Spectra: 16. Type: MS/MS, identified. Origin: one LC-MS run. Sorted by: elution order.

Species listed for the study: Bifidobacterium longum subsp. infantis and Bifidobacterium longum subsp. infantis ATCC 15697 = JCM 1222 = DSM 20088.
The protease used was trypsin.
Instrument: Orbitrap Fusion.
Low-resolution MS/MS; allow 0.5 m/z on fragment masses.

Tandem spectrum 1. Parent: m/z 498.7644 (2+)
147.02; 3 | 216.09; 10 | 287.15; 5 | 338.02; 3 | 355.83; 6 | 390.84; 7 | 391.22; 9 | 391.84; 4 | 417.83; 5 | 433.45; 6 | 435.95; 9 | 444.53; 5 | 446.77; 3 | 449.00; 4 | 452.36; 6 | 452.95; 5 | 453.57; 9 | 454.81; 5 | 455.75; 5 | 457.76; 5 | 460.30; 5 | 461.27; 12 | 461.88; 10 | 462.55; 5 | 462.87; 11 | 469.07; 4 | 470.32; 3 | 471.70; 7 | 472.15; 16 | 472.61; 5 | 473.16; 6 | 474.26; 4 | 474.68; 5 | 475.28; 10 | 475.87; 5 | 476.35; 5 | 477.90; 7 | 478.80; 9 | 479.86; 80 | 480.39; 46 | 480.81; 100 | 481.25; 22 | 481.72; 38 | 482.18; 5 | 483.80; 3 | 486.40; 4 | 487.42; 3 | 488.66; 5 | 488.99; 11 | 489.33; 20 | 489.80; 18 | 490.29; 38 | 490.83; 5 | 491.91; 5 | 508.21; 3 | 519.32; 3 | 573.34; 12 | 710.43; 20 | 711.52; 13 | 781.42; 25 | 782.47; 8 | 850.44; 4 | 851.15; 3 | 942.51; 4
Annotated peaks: 147.02 y1, 216.09 b2, 287.15 b3, 391.22 y8^2, 460.30 y5, 489.80 precursor-H2O^2, 519.32 b5-H2O, 573.34 y6, 710.43 y7, 781.42 y8, 782.47 y8 M+1, 850.44 b9
Candidates, best first:
  SQAHINAGAK, 0.99
Protein: Glyceraldehyde-3-phosphate dehydrogenase, type I (Blon_0900, B7GQC0)

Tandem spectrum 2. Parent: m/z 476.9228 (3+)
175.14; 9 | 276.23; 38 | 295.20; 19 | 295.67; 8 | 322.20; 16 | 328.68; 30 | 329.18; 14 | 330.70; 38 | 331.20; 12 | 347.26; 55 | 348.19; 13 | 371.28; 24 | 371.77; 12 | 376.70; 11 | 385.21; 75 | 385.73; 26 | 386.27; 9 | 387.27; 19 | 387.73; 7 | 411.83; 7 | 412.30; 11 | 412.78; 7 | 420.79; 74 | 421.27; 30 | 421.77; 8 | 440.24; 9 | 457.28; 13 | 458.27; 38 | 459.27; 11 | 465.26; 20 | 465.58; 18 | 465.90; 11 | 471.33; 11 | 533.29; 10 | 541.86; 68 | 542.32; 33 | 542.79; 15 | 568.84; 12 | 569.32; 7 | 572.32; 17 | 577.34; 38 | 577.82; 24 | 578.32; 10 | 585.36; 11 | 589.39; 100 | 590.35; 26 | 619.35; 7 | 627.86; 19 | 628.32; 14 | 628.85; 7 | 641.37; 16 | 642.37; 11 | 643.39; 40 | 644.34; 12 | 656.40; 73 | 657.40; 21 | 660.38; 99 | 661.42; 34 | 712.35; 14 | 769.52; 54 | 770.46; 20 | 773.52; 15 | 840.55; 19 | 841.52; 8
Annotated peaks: 175.14 y1, 276.23 y2, 295.20 y5^2, 328.68 b6^2, 330.70 y6^2, 347.26 y3, 385.21 b7^2, 387.27 y7^2, 411.83 b8-H2O^2, 420.79 b8^2, 457.28 y4-H2O, 541.86 b10^2, 572.32 y5-NH3, 577.34 b11^2, 585.36 b5, 589.39 y5, 590.35 y5 M+1, 627.86 b12^2, 656.40 b6, 657.40 b6 M+1, 660.38 y6, 661.42 y6 M+1, 769.52 b7, 770.46 b7 M+1, 773.52 y7, 840.55 b8, 841.52 b8 M+1
Candidates, best first:
  KQAQEAIANQATR, 0.99
Protein: Small ribosomal subunit protein uS2 (rpsB, B7GQR8)

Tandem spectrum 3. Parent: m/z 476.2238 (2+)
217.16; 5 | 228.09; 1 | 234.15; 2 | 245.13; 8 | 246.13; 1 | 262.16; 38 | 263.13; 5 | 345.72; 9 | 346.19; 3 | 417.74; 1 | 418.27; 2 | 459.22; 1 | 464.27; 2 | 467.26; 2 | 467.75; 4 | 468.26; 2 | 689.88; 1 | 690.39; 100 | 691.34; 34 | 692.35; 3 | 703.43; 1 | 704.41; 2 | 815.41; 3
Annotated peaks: 217.16 y2-NH3, 245.13 b2-NH3, 262.16 b2, 345.72 y6^2, 464.27 y4, 467.26 precursor-H2O^2, 690.39 y6, 691.34 y6 M+1
Candidates, best first:
  FNPEETSK, 0.90
Protein: Phosphoglycerate kinase (pgk, B7GQU7)

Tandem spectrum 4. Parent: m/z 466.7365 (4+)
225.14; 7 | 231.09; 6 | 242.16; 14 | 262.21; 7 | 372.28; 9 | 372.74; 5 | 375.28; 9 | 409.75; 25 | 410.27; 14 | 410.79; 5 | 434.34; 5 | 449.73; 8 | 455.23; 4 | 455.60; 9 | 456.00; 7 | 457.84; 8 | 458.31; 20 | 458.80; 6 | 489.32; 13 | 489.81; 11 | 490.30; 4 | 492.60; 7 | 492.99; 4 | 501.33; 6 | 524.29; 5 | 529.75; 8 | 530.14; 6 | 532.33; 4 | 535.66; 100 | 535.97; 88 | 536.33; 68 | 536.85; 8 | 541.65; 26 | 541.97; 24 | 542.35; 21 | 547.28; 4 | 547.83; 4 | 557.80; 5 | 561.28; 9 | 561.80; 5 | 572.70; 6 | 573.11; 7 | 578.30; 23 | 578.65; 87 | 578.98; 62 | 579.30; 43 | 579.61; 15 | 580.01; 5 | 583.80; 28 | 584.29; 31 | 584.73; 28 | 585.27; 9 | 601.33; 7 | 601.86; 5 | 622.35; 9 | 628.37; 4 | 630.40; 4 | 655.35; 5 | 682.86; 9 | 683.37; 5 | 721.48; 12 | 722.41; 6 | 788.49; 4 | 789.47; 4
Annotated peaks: 225.14 b2-NH3, 242.16 b2, 372.28 y7^2 or y10^3, 455.60 b11^3 or y12^3, 489.32 y9^2, 501.33 y5, 541.97 y14^3, 557.80 y10^2, 561.28 b9^2, 584.29 y15^3, 601.33 y11^2, 630.40 y6
Candidates, best first:
  LQEEYSHPHLETVGPK, 0.90
Protein: Ketol-acid reductoisomerase (NADP(+)) 2 (ilvC2, Q8G6V1)

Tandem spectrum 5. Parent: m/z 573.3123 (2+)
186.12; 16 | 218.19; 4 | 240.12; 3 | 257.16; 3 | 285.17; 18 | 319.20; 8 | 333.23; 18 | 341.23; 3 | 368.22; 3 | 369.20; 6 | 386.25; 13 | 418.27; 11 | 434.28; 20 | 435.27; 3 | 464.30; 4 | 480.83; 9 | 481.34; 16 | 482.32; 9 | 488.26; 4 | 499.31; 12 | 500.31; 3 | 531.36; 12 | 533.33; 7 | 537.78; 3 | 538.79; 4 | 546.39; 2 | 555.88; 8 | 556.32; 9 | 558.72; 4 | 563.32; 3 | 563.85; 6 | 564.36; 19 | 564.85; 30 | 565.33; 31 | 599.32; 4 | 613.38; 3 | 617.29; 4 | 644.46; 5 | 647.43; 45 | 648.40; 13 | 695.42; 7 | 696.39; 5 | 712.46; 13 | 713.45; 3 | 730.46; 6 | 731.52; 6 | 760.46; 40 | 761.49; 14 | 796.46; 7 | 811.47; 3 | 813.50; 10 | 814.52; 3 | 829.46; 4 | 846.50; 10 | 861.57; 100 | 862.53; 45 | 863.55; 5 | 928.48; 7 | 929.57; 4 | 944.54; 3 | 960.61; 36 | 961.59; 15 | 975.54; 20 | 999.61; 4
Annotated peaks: 186.12 b2, 218.19 y2, 257.16 a3, 285.17 b3, 333.23 y3, 368.22 b4-H2O, 369.20 b4-NH3, 386.25 b4, 434.28 y4, 435.27 y4 M+1, 480.83 y9^2, 481.34 b5-H2O, 499.31 b5, 500.31 b5 M+1, 533.33 y5, 564.36 precursor-H2O^2, 613.38 b6, 647.43 y6, 648.40 y6 M+1, 695.42 b7-NH3, 712.46 b7, 713.45 b7 M+1, 760.46 y7, 761.49 y7 M+1, 796.46 b8-NH3, 813.50 b8, 814.52 b8 M+1, 861.57 y8, 862.53 y8 M+1, 928.48 b9, 929.57 b9 M+1, 960.61 y9, 961.59 y9 M+1, 999.61 b10
Candidates, best first:
  ANVTLNVTDAK, 0.99
Protein: Large ribosomal subunit protein uL4 (rplD, B7GND9)

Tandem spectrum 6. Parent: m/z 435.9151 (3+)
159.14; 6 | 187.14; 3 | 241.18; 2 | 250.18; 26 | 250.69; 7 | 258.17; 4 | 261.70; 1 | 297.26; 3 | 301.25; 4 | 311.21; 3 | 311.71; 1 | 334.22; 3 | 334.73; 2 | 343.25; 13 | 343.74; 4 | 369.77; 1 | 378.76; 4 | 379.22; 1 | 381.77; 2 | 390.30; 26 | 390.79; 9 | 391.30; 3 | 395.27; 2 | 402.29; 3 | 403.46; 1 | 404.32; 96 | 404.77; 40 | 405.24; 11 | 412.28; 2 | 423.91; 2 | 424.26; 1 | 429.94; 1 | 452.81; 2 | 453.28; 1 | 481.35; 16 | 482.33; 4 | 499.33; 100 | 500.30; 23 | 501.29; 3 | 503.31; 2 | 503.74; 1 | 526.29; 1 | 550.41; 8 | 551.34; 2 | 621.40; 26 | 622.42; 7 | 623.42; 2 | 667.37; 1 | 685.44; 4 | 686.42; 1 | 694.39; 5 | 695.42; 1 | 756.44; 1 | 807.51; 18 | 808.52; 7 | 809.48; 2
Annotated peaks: 159.14 imm W, 187.14 y2-NH3, 250.18 y5^2, 301.25 y3, 311.21 b6^2, 334.22 y6-H2O^2, 343.25 y6^2, 378.76 y7^2, 402.29 y4, 403.46 y4 M+1, 404.32 b7^2, 481.35 y5-H2O, 499.33 y5, 500.30 y5 M+1, 503.31 b9^2, 550.41 b5, 551.34 b5 M+1, 621.40 b6, 622.42 b6 M+1, 685.44 y6, 686.42 y6 M+1, 756.44 y7, 807.51 b7, 808.52 b7 M+1
Candidates, best first:
  VHSLIAWPTPGK, 0.99
Protein: Transketolase (Blon_1096, B7GQV6)

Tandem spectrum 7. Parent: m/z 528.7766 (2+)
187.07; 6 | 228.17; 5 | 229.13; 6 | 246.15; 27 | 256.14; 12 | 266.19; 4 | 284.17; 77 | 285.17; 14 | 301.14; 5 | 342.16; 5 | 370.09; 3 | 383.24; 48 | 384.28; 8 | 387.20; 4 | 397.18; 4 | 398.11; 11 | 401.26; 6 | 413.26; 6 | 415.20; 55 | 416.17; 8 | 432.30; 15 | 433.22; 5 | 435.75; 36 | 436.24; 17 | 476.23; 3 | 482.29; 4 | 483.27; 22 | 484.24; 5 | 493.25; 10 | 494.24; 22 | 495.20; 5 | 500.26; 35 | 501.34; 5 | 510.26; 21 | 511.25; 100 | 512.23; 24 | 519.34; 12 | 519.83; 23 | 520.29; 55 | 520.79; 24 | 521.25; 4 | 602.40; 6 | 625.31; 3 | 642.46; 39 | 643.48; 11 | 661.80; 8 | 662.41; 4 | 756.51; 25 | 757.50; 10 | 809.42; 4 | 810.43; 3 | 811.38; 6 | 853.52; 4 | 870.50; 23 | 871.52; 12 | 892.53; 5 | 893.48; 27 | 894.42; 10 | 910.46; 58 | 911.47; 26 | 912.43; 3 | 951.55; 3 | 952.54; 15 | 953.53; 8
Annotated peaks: 187.07 b2, 228.17 y2-H2O, 229.13 y2-NH3, 246.15 y2, 284.17 b3-NH3, 301.14 b3, 387.20 a4, 397.18 b4-H2O, 398.11 b4-NH3, 415.20 b4, 416.17 b4 M+1, 432.30 y3, 433.22 y3 M+1, 435.75 y7^2, 510.26 b5-H2O, 511.25 b5-NH3, 512.23 b5-NH3 M+1, 519.83 precursor-H2O^2, 625.31 b6, 642.46 y5, 643.48 y5 M+1, 756.51 y6, 757.50 y6 M+1, 811.38 b7, 853.52 y7-NH3, 870.50 y7, 871.52 y7 M+1, 892.53 b8-H2O, 893.48 b8-NH3, 894.42 b8-NH3 M+1, 910.46 b8, 911.47 b8 M+1
Candidates, best first:
  DANNIPWVK, 0.95
Protein: Glyceraldehyde-3-phosphate dehydrogenase, type I (Blon_0900, B7GQC0)

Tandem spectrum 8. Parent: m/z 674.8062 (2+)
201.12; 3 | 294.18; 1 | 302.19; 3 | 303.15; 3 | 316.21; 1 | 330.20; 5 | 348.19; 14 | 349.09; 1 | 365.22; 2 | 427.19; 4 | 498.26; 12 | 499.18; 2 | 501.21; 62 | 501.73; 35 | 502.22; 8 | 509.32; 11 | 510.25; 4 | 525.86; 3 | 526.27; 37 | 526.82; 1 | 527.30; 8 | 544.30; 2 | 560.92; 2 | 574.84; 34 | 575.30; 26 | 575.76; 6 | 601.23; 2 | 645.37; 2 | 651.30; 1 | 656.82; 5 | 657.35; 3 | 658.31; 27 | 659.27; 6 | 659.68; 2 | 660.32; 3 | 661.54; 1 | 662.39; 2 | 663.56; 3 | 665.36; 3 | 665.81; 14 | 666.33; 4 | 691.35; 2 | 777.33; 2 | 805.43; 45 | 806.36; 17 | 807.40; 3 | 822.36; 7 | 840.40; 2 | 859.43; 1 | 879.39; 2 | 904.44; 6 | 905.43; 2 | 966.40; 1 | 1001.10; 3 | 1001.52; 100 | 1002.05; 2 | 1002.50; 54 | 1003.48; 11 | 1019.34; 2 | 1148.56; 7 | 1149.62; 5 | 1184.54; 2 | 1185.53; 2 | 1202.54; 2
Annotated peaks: 201.12 b2, 294.18 y2, 330.20 b3-H2O, 348.19 b3, 365.22 y3, 427.19 b4-H2O, 501.21 y9^2, 509.32 y5, 510.25 y5 M+1, 526.27 b5-H2O, 544.30 b5, 574.84 y10^2, 658.31 y6, 659.27 y6 M+1, 665.81 precursor-H2O^2, 691.35 b6, 805.43 y7, 806.36 y7 M+1, 822.36 b7-H2O, 840.40 b7, 879.39 b8-H2O, 904.44 y8, 905.43 y8 M+1, 966.40 b9-H2O, 1001.52 y9, 1148.56 y10, 1149.62 y10 M+1, 1184.54 b11-H2O, 1185.53 b11-NH3
Candidates, best first:
  EAFPVFC[+45.9877]GSAFK, 0.90
Protein: Elongation factor G (fusA, B7GU47)

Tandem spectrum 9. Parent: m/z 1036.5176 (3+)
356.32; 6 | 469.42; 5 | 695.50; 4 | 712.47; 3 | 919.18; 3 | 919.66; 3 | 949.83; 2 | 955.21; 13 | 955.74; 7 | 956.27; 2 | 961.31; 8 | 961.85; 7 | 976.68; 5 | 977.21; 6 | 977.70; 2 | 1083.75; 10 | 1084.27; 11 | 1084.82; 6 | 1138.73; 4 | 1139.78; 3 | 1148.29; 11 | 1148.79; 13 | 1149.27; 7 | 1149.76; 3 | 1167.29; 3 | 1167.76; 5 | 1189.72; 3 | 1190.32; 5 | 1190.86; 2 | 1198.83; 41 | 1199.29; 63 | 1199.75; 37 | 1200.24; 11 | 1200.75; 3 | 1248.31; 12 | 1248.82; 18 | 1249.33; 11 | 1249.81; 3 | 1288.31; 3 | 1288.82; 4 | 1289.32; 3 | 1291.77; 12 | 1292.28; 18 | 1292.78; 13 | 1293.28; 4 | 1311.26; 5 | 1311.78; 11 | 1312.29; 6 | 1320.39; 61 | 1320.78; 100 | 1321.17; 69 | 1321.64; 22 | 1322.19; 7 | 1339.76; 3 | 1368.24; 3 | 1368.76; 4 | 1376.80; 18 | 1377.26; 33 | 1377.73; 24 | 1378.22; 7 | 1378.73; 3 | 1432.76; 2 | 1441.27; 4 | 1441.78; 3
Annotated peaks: 356.32 b3, 469.42 b4, 712.47 b7, 919.18 y17^2, 976.68 y18^2, 1083.75 y20^2, 1148.29 y21^2, 1198.83 y22^2, 1248.31 y23^2, 1291.77 y24^2, 1320.39 y25^2, 1339.76 y12, 1376.80 y26^2
Candidates, best first:
  LNQIGSVTETLDAIELATANGYTSM[Oxidation]VSHR, 0.90
Protein: Enolase (eno, B7GTK2)

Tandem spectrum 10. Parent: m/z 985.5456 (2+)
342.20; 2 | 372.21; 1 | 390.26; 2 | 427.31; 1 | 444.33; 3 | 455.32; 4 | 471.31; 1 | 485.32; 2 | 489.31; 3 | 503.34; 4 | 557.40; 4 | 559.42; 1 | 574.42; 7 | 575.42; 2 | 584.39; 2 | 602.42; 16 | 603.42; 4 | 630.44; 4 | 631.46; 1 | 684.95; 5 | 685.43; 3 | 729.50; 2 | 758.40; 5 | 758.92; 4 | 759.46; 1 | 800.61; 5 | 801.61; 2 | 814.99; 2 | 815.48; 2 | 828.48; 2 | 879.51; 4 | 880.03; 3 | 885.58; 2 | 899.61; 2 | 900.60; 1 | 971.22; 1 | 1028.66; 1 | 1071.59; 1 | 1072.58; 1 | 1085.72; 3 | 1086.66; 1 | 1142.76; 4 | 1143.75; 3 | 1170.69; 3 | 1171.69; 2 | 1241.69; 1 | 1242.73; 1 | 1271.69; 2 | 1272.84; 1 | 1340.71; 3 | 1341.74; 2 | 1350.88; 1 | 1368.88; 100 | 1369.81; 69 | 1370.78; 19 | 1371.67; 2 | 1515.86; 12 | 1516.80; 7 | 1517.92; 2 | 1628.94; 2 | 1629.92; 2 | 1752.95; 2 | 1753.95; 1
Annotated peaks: 342.20 b3, 444.33 y4, 455.32 b4, 559.42 y5, 574.42 a5, 584.39 b5-H2O, 602.42 b5, 603.42 b5 M+1, 630.44 y6, 631.46 y6 M+1, 684.95 y14^2, 729.50 y7, 758.40 y15^2, 814.99 y16^2, 828.48 b7, 879.51 y17^2, 885.58 b8, 899.61 y9, 900.60 y9 M+1, 1071.59 b10, 1072.58 b10 M+1, 1085.72 y11, 1086.66 y11 M+1, 1142.76 y12, 1143.75 y12 M+1, 1170.69 b11, 1171.69 b11 M+1, 1241.69 b12, 1242.73 b12 M+1, 1271.69 y13, 1272.84 y13 M+1, 1340.71 b13, 1341.74 b13 M+1, 1368.88 y14, 1369.81 y14 M+1, 1515.86 y15, 1516.80 y15 M+1
Candidates, best first:
  LVELFPEGGEVAVADLIAK, 0.99
Protein: Large ribosomal subunit protein uL15 (rplO, B7GNC1)

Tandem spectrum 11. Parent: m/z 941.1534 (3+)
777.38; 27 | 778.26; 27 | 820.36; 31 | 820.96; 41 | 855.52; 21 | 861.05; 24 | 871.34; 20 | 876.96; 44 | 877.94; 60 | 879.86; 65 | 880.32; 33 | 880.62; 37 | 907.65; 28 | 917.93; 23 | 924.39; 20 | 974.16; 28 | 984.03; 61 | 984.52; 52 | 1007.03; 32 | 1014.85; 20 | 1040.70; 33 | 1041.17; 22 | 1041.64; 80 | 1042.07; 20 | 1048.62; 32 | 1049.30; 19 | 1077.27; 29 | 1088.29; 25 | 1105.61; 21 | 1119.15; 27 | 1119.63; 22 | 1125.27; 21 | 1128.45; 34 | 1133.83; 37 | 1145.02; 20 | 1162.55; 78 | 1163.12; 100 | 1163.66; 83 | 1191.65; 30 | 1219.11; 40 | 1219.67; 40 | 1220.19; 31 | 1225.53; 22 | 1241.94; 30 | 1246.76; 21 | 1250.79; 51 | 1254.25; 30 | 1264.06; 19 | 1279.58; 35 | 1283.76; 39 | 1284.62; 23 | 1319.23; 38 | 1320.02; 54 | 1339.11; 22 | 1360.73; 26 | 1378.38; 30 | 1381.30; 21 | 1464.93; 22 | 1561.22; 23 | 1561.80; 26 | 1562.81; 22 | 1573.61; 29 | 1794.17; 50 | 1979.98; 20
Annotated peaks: 777.38 y13^2, 820.36 y14^2, 855.52 b8, 876.96 y15^2, 879.86 y23^3, 984.03 y17^2, 1040.70 y18^2, 1162.55 y20^2, 1219.11 y21^2, 1283.76 y22^2, 1319.23 y23^2
Candidates, best first:
  AIAELDELDVISSNIIQDHVQELEK, 0.90
Protein: Ferritin, Dps family protein (Blon_0029, B7GSI5)

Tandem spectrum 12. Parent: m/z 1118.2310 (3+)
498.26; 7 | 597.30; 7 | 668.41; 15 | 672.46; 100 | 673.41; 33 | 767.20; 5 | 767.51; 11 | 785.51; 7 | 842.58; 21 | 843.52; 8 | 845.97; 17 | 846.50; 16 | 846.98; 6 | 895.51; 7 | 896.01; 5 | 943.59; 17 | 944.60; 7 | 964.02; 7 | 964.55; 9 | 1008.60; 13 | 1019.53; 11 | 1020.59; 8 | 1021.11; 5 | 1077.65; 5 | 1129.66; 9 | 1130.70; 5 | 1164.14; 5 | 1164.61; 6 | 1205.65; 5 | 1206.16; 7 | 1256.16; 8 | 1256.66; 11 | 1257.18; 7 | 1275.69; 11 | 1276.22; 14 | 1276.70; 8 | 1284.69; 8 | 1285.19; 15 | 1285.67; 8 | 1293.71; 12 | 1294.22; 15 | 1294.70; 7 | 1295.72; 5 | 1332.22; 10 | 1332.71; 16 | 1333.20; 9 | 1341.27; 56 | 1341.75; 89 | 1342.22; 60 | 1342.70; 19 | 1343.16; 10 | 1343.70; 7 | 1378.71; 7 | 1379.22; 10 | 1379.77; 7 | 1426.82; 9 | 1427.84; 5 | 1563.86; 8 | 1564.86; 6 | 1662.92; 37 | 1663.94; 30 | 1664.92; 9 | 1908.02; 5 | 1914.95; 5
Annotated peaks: 498.26 b5, 597.30 b6, 668.41 b7, 672.46 y6, 673.41 y6 M+1, 767.51 b8, 785.51 y7, 842.58 y8, 843.52 y8 M+1, 845.97 y16^2, 895.51 y17^2, 943.59 y9, 944.60 y9 M+1, 964.02 y18^2, 1008.60 b11-H2O, 1129.66 y11, 1130.70 y11 M+1, 1164.14 y22^2, 1205.65 b24^2, 1256.16 b25^2, 1275.69 b26-H2O^2, 1293.71 y25^2, 1332.22 b27-H2O^2, 1341.27 b27^2, 1378.71 y27^2, 1426.82 b15, 1427.84 b15 M+1, 1563.86 b16, 1564.86 b16 M+1, 1662.92 b17, 1663.94 b17 M+1
Candidates, best first:
  [Gln->pyro-Glu]-QVTADVAVSTASSLLHVPFSTEGETGIPAEDLK, 0.90
Protein: 5-methyltetrahydropteroyltriglutamate--homocysteine methyltransferase (metE, B7GRV8)

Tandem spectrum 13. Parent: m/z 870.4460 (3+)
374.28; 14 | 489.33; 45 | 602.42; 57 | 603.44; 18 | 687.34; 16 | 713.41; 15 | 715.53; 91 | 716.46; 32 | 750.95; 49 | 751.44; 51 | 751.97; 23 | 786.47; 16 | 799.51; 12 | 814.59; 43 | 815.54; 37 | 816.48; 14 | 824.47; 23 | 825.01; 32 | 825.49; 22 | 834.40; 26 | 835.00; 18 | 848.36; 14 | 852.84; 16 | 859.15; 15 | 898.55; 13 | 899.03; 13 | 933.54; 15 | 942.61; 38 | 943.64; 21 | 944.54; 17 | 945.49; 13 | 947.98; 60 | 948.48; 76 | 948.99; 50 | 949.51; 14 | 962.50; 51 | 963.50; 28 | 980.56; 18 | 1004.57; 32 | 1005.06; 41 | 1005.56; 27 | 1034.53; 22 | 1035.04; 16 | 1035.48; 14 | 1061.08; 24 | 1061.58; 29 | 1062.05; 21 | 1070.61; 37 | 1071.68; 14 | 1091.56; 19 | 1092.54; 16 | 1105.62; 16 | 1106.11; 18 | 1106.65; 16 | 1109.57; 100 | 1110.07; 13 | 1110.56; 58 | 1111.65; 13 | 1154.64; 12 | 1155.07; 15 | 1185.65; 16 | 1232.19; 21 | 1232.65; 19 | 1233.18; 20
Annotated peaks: 374.28 y4, 489.33 y5, 602.42 y6, 603.44 y6 M+1, 715.53 y7, 716.46 y7 M+1, 750.95 y15^2, 814.59 y8, 824.47 y16^2, 834.40 b18^2, 933.54 y18^2, 942.61 y9, 943.64 y9 M+1, 947.98 b20^2, 962.50 b11, 963.50 b11 M+1, 1004.57 b21^2, 1034.53 y20^2, 1061.08 b22^2 or y21-H2O^2, 1070.61 y11, 1071.68 y11 M+1, 1091.56 b12-H2O, 1092.54 b12-H2O M+1, 1105.62 y22^2, 1109.57 b12, 1155.07 y23^2, 1185.65 y12, 1232.19 b26^2
Candidates, best first:
  ATGAVAASDAFFPFADGAQVLIDAGVK, 0.99
Protein: Bifunctional purine biosynthesis protein PurH (purH, Q8G6B1)

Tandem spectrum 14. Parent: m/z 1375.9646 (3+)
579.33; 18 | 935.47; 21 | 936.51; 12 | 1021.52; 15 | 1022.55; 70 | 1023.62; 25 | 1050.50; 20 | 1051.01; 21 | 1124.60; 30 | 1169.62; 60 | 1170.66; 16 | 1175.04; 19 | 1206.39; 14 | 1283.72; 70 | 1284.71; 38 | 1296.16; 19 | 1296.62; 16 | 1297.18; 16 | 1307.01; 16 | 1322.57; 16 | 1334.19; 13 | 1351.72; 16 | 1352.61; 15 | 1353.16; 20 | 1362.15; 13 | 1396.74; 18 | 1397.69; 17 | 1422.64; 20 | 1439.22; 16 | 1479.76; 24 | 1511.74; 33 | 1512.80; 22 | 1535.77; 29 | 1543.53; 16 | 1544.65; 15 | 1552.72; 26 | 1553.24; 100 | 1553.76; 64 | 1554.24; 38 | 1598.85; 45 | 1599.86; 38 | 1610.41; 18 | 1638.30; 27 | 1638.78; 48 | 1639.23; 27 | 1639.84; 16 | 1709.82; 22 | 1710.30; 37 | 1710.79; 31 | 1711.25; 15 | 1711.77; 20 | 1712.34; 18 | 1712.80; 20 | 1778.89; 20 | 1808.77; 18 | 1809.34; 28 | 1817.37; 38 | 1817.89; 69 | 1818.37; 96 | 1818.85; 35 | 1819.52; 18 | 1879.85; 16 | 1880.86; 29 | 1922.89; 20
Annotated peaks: 579.33 y5, 935.47 y8, 936.51 y8 M+1, 1021.52 b9, 1022.55 y9, 1023.62 y9 M+1, 1050.50 y19^2, 1169.62 y10, 1170.66 y10 M+1, 1175.04 y21^2, 1283.72 y11, 1284.71 y11 M+1, 1296.16 y24^2, 1396.74 y12, 1397.69 y12 M+1, 1422.64 b14, 1511.74 y13, 1512.80 y13 M+1, 1535.77 b15, 1552.72 b30^2, 1598.85 y14, 1599.86 y14 M+1, 1638.30 y32^2, 1709.82 b33^2, 1778.89 b18, 1817.37 y35^2, 1879.85 b19, 1880.86 y17-NH3
Candidates, best first:
  DTIYPNFGLGGDGDLGDATFSDADLSDLNFSNLEFGDLK, 0.90
Protein: DNA-directed RNA polymerase subunit beta' (rpoC, B7GUG6)

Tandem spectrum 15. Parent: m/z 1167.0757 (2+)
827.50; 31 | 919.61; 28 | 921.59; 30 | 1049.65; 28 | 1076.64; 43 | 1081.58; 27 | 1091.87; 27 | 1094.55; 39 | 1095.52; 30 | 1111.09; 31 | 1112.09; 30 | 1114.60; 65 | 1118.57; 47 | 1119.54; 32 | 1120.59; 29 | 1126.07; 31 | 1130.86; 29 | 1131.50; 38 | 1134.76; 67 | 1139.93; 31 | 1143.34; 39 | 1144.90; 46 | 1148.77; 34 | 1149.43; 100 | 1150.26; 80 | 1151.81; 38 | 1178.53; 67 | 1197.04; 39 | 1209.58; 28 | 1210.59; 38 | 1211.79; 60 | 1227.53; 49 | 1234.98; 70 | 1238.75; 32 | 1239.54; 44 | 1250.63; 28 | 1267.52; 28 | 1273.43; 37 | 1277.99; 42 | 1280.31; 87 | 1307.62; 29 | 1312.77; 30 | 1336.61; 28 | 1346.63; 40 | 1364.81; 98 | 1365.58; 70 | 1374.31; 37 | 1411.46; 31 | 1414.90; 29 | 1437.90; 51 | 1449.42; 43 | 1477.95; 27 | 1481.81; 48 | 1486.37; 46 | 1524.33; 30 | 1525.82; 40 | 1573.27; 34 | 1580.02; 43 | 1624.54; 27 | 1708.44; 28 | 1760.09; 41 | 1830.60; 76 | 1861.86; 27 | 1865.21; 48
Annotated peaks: 1119.54 y10, 1267.52 b12-H2O, 1307.62 y12, 1364.81 y13, 1477.95 y14
Candidates, best first:
  LLEIEEELGSTAQYAGYTAFK, 0.90
Protein: Enolase (eno, B7GTK2)

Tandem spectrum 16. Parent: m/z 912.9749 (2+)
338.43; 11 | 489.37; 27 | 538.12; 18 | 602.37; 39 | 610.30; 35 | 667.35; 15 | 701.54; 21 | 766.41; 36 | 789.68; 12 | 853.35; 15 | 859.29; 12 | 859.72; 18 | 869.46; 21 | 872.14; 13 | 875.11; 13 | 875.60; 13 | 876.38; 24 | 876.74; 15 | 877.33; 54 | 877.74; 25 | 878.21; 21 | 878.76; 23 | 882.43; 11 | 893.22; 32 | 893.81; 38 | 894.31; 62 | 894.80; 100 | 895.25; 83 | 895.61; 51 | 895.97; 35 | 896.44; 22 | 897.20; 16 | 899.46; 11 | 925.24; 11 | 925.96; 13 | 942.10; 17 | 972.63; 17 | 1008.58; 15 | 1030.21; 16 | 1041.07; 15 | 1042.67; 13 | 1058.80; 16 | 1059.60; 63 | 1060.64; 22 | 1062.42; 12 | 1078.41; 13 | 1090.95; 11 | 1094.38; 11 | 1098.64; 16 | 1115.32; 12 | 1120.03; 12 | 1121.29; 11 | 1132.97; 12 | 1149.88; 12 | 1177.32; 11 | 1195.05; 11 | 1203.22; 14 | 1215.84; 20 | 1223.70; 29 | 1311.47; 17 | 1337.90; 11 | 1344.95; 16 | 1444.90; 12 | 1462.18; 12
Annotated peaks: 489.37 y4, 602.37 y5, 610.30 b6, 667.35 b7, 701.54 y6, 766.41 b8, 853.35 b9, 972.63 y9, 1008.58 b11-NH3, 1059.60 y10, 1060.64 y10 M+1, 1215.84 y12, 1223.70 b13
Candidates, best first:
  [Gln->pyro-Glu]-QIAENAGVSGDVVINTVR, 0.90
Protein: Chaperonin GroEL (groEL, B7GPR8)